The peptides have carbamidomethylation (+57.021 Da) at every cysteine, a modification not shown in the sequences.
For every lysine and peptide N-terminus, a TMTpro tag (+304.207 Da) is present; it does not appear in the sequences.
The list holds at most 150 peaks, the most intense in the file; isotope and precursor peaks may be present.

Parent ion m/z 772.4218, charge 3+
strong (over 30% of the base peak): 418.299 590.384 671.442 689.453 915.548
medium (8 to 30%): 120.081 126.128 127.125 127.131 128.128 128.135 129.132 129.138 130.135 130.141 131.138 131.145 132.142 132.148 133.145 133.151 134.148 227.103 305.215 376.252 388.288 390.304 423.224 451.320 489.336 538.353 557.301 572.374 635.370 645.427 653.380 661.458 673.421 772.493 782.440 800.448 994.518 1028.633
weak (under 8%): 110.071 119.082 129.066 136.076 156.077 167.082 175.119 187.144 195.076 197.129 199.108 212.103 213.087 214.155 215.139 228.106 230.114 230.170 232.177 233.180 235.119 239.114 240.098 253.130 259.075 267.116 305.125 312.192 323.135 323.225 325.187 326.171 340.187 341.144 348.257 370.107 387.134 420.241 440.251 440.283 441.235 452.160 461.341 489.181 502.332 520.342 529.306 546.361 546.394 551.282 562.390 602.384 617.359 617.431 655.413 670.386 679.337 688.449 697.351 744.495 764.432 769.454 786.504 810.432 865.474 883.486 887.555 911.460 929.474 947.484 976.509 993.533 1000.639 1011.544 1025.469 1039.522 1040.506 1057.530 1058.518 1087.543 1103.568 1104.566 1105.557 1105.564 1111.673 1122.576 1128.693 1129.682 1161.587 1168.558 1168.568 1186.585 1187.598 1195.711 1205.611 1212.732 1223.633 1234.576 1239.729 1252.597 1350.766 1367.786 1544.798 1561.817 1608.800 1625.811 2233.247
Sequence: ALTVPELTQQ[Ammonia-loss]M[Oxidation]FDSK
Chance of being right: 0.55
Other possibilities: ALTVPELTQ[Ammonia-loss]QM[Oxidation]FDSK (0.20); something unlisted (0.25)
Same sequence; the site is what is uncertain.
Peak labels for the first candidate:
ion	m/z
b4	689.45
b3	590.38
b6	915.55
b4-H2O	671.44
reporter ion	127.13
reporter ion	126.13
reporter ion	130.14
y2	538.35
reporter ion	129.13
reporter ion	131.14
reporter ion	127.13
int PE	227.10
reporter ion	132.15
reporter ion	131.15
b3-H2O	572.37
reporter ion	132.14
reporter ion	133.15
reporter ion	128.13
reporter ion	129.14
y3	653.38
reporter ion	128.14
b2	489.34
reporter ion	134.15
y4	800.45
reporter ion	133.15
reporter ion	130.14
b1	376.25
y1	451.32
cleaved tag	305.22
y4-H2O	782.44
y3-H2O	635.37
a4	661.46
y6-CH4SO	994.52
b7	1028.63
F immonium	120.08
int PEL	340.19
int PE-CO	199.11
y5-CH4SO	883.49
y6	1058.52
y7-CH4SO	1122.58
a6	887.56
y5-H2O	929.47
a1	348.26
int QQ[Ammonia-loss]M[Oxidation]	387.13
b8	1129.68
int TQ	230.11
y2-H2O	520.34
b8-H2O	1111.67
b9-H2O	1239.73
int Q[Ammonia-loss]M[Oxidation]	259.08
int QQ[Ammonia-loss]	240.10
y7	1186.59
y5	947.48
a3	562.39
y7-H2O	1168.56
int PELT	441.24
a7	1000.64
int PE iso1	228.11
int QQ[Ammonia-loss]-CO	212.10
b5	786.50
int LT	215.14
int VP	197.13
b10-H2O	1350.77
y11-H2O	1608.80
y6-H2O	1040.51
a2	461.34
int TQQ[Ammonia-loss]	341.14
int TQQ[Ammonia-loss]-H2O	323.14
int VPE	326.17
y7 iso1	1187.60
int LT-CO	187.14

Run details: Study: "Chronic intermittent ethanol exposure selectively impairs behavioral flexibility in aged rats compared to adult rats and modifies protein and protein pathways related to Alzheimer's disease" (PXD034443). Sample source (organism): Rattus norvegicus. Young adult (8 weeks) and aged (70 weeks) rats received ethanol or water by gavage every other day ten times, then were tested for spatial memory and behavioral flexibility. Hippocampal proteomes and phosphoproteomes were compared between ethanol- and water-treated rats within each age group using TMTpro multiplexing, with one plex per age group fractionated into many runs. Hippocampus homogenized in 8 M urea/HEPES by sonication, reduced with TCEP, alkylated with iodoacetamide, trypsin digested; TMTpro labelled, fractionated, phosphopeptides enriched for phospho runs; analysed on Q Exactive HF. Conditions of this sample: material: hippocampus; time: young adult (8 weeks old at start); tmt mix: ethanol gavage and water gavage rats; fraction: 5. The enzyme used for digestion was trypsin. Mass spectrometer used: Q Exactive HF.